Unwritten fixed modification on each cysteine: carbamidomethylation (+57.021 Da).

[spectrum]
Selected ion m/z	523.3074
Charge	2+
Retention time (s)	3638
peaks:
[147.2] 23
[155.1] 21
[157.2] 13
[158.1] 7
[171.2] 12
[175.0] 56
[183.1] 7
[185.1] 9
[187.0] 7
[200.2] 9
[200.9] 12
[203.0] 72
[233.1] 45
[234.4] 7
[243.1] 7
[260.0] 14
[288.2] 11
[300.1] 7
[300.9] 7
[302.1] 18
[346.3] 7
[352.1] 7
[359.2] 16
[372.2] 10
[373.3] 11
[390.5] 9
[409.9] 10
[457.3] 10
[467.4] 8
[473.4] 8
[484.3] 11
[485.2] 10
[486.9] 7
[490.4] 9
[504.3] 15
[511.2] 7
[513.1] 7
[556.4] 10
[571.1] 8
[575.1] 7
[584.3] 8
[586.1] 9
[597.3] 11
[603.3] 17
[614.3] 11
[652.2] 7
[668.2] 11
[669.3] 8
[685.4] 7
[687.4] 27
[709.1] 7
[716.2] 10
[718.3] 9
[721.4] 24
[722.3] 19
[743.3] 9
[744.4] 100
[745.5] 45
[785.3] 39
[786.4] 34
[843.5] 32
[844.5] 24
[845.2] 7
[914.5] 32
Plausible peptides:
  MAVGGGSLLIK (prob. 0.99)
PTMs: none
Molecular formula: C46H84N12O13S
Precursor error: +0.1 ppm
Share of listed intensity explained: 45%
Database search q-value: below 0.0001
Protein match: Phosphodiester glycosidase domain-containing protein (HMPREF0389_01367, D6GTC9)
Position in protein: 266-276
Stretches of unproven order: G5-L8
Ion assignments: 147.2 -> y1, 260.0 -> y2, 373.3 -> y3, 687.4 -> y7, 744.4 -> y8, 843.5 -> y9, 914.5 -> y10, 203.0 -> b2, 302.1 -> b3, 359.2 -> b4, 243.1 -> y2-NH3, 556.4 -> y5-NH3, 185.1 -> b2-H2O, 175.0 -> a2, 745.5 -> y8 13C

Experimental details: Species sampled: Filifactor alocis. Sample conditions: material: cells; medium: fastidious anaerobe agar; time: 3 days; extract: tryptic digest (PreOmics iST). The protein sample was treated with trypsin for digestion. Acquired on Orbitrap Fusion with HCD. Fragments were measured at unit resolution, so match them within 0.5 m/z.